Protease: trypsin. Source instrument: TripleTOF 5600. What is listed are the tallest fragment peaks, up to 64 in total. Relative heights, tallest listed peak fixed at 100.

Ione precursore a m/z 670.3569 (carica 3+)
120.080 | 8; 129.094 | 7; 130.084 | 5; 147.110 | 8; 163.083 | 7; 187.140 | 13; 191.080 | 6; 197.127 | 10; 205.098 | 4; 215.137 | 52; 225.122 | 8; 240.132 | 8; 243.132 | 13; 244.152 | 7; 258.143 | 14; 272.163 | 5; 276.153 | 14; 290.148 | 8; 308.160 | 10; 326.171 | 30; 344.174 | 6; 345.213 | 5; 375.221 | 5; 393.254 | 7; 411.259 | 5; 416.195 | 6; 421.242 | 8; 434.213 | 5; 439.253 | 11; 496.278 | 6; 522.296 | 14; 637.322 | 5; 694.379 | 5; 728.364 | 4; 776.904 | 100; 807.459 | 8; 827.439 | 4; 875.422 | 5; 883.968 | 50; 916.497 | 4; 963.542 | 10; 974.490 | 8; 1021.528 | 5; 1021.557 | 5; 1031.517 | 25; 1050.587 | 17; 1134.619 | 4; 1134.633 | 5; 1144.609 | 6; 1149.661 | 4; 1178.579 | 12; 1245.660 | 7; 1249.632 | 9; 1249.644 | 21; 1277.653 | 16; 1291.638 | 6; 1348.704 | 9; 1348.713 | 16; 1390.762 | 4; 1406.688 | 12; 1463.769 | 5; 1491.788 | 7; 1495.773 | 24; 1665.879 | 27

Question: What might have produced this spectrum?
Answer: EITLGFVDLLRDDFVEK, high

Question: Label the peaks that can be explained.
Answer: {"F immonium": 120.080, "y1-NH3": 130.084, "y1": 147.110, "GF internal": 205.098, "a2": 215.137, "b2-H2O": 225.122, "b2": 243.132, "y2-H2O": 258.143, "y2": 276.153, "b3-H2O": 326.171, "y3": 375.221, "b4-H2O": 439.253, "b5-H2O": 496.278, "y4": 522.296, "y5": 637.322, "y13^2": 776.904, "y15^2": 883.968, "y8": 1021.528, "y9": 1134.619, "y10": 1249.644, "y11": 1348.713, "y12": 1495.773, "y14": 1665.879}